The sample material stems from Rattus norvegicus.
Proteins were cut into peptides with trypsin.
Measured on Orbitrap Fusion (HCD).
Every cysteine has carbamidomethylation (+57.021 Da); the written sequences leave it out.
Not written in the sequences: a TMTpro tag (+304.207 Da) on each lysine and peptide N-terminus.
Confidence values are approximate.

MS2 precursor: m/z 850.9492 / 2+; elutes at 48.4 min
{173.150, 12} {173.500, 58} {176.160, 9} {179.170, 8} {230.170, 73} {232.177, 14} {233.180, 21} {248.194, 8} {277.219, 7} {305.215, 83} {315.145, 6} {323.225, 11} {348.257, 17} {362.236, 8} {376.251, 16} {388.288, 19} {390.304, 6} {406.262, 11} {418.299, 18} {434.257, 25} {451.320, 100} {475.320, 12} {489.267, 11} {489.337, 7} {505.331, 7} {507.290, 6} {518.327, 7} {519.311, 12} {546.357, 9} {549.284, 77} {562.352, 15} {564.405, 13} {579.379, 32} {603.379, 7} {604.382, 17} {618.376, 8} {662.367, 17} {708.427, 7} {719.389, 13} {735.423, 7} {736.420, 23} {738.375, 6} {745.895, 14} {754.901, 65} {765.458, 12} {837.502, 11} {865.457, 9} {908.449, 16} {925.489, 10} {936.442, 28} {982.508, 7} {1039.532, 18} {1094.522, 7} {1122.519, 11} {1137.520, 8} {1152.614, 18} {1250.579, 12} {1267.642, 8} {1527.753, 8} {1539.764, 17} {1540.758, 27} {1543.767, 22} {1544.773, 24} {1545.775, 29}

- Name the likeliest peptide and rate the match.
  EDLGGCWQK (confident)

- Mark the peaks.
  451.320 y1, 579.379 y2, 765.458 y3, 925.489 y4, 982.508 y5, 1039.532 y6, 1152.614 y7, 1267.642 y8, 434.257 b1, 549.284 b2, 662.367 b3, 719.389 b4, 936.442 b6, 1122.519 b7, 1250.579 b8, 562.352 y2-NH3, 406.262 a1, 908.449 a6, 1094.522 a7, 305.215 tag ion